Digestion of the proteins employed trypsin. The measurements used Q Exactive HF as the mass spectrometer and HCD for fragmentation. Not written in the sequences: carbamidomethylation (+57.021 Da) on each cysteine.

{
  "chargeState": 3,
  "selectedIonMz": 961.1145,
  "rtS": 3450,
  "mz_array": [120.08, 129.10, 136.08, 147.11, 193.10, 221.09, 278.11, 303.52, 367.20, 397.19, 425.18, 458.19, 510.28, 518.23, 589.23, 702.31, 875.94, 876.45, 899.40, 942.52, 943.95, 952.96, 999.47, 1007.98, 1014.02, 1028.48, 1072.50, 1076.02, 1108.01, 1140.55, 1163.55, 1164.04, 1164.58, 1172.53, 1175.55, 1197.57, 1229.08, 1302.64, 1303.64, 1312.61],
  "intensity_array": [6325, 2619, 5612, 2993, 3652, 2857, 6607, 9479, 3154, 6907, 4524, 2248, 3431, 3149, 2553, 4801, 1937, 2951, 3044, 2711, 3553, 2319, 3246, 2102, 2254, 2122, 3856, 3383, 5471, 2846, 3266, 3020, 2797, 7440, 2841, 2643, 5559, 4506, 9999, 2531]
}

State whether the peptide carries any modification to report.
Yes, specifically oxidation on M22.

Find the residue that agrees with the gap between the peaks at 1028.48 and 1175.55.
The spacing of 147.07 matches phenylalanine (F), whose residue mass is 147.07.

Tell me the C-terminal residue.
Lysine, symbol K.

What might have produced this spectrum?
1) GYGFIEAEQGGDVFVHFSAIQM(ox)DGYK [almost certain]

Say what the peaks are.
120.08 = imm F | 129.10 = y1-H2O | 136.08 = imm Y | 147.11 = y1 | 193.10 = a2 | 221.09 = b2 | 278.11 = b3 | 367.20 = y3 | 425.18 = b4 | 458.19 = internal EAEQ | 943.95 = y17^2+ | 999.47 = y18-NH3^2+ | 1007.98 = y18^2+ | 1028.48 = y9 | 1072.50 = y19^2+ | 1076.02 = y20-CH4SO^2+ | 1108.01 = y20^2+ | 1140.55 = y21-CH4SO^2+ | 1172.53 = y21^2+ | 1175.55 = y10 | 1229.08 = y22^2+ | 1312.61 = y11

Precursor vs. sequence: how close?
Against the calculated m/z of 961.1094, the error is +5.3 ppm.

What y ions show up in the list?
y1, y3, y9, y10, y11, y17, y18, y19, y20, y21 and y22.

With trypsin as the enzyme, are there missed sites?
Zero.

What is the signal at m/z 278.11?
mz=278.11; ion=b3; description=the first 3 residues (GYG), charge 1+